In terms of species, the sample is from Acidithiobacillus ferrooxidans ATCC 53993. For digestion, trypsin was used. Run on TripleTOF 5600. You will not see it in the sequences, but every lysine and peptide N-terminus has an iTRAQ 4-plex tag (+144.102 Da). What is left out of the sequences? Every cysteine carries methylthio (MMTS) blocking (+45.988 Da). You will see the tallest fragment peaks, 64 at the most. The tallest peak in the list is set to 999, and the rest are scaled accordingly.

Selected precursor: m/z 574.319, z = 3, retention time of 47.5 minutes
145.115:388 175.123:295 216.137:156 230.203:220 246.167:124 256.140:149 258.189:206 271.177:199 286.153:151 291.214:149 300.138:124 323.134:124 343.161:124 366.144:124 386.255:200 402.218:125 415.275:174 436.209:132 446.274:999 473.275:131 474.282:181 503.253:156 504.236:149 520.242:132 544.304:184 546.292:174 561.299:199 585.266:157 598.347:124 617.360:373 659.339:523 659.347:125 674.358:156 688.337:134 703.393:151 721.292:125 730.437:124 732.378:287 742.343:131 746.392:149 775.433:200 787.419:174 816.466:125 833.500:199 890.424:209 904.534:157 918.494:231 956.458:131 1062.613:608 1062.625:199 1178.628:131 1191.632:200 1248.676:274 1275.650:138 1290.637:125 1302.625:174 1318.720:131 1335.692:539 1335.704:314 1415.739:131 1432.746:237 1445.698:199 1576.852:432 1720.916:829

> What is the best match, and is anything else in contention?
#1 LQSADSAAKDSALR (0.99)

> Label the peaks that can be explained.
230.203 [a(1)], 258.189 [b(1)], 271.177 [y(2)-NH3], 386.255 [b(2)], 446.274 [y(4)], 473.275 [b(3)], 561.299 [y(5)], 659.347 [b(5)], 732.378 [y(13)^2], 746.392 [b(6)], 816.466 [y(6)-NH3], 833.500 [y(6)], 904.534 [y(7)], 1062.613 [y(9)], 1248.676 [y(11)], 1335.704 [y(12)], 1415.739 [b(12)-H2O]

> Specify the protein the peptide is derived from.
Gamma-glutamyl phosphate reductase (proA, A0A2W1KJN2), residues 21 to 34.